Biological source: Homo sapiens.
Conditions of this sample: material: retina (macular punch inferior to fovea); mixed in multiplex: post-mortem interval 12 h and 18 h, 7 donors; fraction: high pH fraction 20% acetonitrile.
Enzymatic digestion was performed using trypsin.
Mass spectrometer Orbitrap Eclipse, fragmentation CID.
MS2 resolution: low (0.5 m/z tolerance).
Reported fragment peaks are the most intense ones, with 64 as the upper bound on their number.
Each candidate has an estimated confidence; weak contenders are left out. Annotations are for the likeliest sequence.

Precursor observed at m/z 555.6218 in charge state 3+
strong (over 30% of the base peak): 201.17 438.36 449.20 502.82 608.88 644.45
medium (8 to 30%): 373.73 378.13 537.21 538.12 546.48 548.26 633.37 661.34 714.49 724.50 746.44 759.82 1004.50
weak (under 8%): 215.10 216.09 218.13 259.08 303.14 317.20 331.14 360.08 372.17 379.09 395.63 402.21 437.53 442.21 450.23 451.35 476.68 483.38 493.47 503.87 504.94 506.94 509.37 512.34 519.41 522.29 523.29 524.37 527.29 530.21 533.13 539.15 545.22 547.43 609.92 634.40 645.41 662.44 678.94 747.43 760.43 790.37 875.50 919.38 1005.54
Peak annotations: y2 +AQ at 218.13, y3 +C[Carbamidomethyl] at 378.13, y4 +A at 449.20, y5 +V at 548.26, y6 +L at 661.34, y7 +E at 790.37, y8 +E at 919.38, b3 +[TMTpro]-EQA at 633.37, b4 +L at 746.44, b4^2+ at 373.73, b5 +E at 875.50, b5^2+ at 438.36, b6 +E at 1004.50, b6^2+ at 502.82, b8^2+ +LV at 608.88, b9^2+ +A at 644.45, b10^2+ +C[Carbamidomethyl] at 724.50, b11^2+ +A at 759.82, y3 13C at 379.09, y4 13C at 450.23, b3 13C at 634.40, y6 13C at 662.44, b4 13C at 747.43, b6 13C at 1005.54
Candidate sequences: {"[TMTpro]-EQALEELVAC[Carbamidomethyl]AQ": "confident, 99%"}
Monoisotopic mass: 1663.8412 Da
Mass error: +1.4 ppm
Bonds covered: 9 of 11
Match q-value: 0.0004
Order not shown by the fragments: E1-A3